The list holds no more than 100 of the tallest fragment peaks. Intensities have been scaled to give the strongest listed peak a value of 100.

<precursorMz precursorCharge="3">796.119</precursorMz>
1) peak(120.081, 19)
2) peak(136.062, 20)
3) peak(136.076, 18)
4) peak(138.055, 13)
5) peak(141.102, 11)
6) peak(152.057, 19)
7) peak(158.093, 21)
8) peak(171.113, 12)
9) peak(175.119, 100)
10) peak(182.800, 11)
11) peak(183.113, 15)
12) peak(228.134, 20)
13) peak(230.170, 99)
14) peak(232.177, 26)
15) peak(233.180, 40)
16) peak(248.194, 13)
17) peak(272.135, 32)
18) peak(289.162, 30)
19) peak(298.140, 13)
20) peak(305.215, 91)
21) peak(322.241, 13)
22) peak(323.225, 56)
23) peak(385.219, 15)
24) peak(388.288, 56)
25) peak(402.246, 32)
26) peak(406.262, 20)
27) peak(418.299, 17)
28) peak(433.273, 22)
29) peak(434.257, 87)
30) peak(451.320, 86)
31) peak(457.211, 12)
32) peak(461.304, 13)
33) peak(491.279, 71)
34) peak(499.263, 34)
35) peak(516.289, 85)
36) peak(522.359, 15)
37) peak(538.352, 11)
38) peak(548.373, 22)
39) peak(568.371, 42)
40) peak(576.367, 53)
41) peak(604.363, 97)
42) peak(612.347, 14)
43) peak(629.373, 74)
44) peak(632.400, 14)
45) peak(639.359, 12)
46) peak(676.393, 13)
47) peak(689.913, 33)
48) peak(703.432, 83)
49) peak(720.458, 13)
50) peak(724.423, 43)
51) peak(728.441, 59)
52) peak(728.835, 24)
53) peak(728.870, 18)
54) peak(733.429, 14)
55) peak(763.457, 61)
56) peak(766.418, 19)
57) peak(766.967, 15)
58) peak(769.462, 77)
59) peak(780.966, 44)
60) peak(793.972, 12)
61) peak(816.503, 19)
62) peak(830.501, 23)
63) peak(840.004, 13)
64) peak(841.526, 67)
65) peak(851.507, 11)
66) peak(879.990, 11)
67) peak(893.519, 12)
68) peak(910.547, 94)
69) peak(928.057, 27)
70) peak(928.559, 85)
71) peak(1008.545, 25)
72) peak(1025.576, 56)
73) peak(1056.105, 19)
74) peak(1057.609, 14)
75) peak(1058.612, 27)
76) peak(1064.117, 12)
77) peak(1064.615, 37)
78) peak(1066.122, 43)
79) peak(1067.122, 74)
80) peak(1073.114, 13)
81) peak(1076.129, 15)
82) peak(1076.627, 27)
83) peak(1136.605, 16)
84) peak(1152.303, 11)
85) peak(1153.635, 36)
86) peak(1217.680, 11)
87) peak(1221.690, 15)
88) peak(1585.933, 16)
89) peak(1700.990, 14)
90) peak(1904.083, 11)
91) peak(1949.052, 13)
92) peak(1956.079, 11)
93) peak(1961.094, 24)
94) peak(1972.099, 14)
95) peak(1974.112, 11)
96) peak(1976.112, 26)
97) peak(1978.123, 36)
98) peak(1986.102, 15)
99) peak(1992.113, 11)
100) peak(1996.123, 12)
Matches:
- [TMTpro]-EGIVK[TMTpro]QDS[Phospho]LVINLNR (0.99)
Modifications: a TMTpro tag on the N-terminus, a TMTpro tag on K5 and phosphorylation on S8
Explained intensity: 51%
Neutral mass: 2385.335 Da
Order taken from the database: none
Assignments: y(1)-NH3+ 158.09, internal GI 171.11, y(1)+ 175.12, internal IN 228.13, y(2)-NH3+ 272.14, y(2)+ 289.16, cleaved tag 305.22, y(3)-NH3+ 385.22, y(3)+ 402.25, a(1)+ 406.26, b(1)+ 434.26, b(2)+ 491.28, y(4)-NH3+ 499.26, y(4)+ 516.29, b(5)++ 568.37, a(3)+ 576.37, b(3)+ 604.36, y(5)-NH3+ 612.35, y(5)+ 629.37, b(6)++ 632.40, internal K[TMTpro]QD 676.39, b(7)++ 689.91, b(4)+ 703.43, b(8)-H3PO4++ 724.42, y(6)+ 728.44, parent-H3PO4+++ 763.46, b(9)-H3PO4++ 780.97, b(10)-H3PO4++ 830.50, y(7)+ 841.53, y(8)-H3PO4+ 910.55, y(14)-H3PO4++ 928.06, y(9)-H3PO4+ 1025.58, y(10)-H3PO4+ 1153.64, y(11)-H3PO4+ 1585.93

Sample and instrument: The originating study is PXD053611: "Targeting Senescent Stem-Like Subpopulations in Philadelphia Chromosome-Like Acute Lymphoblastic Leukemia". The sample was sourced from Mus musculus. Sample conditions: run type: fraction series; material: leukemia cells from xenograft; health: CRLF2-rearranged Ph-like B-cell acute lymphoblastic leukemia; treatment: ruxolitinib in vivo; extract: TiO2 phosphopeptide enrichment; mixed channels: ruxolitinib 0, 3, 7, 28, 56 days in two xenograft models; fraction: 11. The sample was digested using trypsin. Fragmentation by HCD; spectra measured on Q Exactive HF.